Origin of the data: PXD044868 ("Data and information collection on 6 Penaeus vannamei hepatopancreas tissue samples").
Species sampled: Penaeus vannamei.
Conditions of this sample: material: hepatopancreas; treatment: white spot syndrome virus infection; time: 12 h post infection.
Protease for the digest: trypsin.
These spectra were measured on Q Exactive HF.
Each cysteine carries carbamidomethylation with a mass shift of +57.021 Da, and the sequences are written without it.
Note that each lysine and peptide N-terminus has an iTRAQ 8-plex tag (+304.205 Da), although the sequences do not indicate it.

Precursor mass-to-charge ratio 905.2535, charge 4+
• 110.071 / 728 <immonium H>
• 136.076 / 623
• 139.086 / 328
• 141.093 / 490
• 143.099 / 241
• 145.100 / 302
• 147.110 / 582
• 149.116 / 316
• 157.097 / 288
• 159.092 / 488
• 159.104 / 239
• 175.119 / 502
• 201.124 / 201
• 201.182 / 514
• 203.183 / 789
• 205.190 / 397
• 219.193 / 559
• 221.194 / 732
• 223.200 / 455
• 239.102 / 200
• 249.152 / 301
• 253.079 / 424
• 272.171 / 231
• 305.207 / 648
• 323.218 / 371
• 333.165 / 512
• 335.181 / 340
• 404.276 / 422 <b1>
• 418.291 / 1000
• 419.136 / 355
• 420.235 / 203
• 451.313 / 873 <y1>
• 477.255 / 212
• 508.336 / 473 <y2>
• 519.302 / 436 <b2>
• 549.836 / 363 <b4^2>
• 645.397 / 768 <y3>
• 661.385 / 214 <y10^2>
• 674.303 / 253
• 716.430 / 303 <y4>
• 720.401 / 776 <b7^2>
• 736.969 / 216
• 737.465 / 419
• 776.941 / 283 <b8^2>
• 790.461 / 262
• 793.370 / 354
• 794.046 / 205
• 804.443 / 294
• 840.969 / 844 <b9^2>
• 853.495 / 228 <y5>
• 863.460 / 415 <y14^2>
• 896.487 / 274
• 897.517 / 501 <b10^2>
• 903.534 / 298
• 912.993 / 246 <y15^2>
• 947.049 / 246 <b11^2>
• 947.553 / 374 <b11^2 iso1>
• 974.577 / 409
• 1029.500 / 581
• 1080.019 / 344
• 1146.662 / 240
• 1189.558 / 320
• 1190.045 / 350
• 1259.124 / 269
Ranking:
- VDKFPEDLQLVTSSEGILNAHAHGK (99%)
PTMs: only the fixed ones
Theoretical neutral mass: 3616.9981 Da
Error: -3.7 ppm
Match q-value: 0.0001
Organism: Penaeus vannamei
Cleavage: one end was not made by the enzyme